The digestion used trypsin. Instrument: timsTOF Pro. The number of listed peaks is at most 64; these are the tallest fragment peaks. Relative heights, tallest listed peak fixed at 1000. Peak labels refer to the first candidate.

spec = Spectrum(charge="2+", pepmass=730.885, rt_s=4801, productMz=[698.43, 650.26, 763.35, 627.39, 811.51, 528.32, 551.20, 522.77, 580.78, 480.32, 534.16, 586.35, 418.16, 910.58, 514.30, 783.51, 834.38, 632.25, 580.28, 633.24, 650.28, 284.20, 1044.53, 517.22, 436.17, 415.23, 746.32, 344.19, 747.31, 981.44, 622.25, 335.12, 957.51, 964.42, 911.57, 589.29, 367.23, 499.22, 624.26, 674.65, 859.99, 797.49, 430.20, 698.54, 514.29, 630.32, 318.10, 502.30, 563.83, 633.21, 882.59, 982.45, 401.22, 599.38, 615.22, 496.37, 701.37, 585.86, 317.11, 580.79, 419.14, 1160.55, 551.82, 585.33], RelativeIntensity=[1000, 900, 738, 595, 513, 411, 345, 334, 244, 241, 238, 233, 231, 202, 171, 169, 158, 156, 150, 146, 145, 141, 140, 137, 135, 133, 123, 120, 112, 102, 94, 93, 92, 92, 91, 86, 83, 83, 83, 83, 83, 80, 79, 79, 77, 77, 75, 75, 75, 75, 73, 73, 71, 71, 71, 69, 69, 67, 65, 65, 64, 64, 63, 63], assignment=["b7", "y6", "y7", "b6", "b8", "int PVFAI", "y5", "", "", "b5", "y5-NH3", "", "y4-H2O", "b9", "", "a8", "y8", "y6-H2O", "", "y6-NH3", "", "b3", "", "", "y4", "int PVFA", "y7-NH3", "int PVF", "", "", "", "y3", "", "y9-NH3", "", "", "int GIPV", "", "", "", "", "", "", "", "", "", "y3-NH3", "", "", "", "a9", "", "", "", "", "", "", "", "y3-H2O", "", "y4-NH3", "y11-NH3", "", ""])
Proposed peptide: LGIPVFAIVDTNSD
P(correct): 99%
Modified residues: none; Intensity explained: 66%; Cleavages seen: 8 of 13; Cleavage: one end was not made by the enzyme; Stretches of unproven order: L1-I3, P4-V5, N12-D14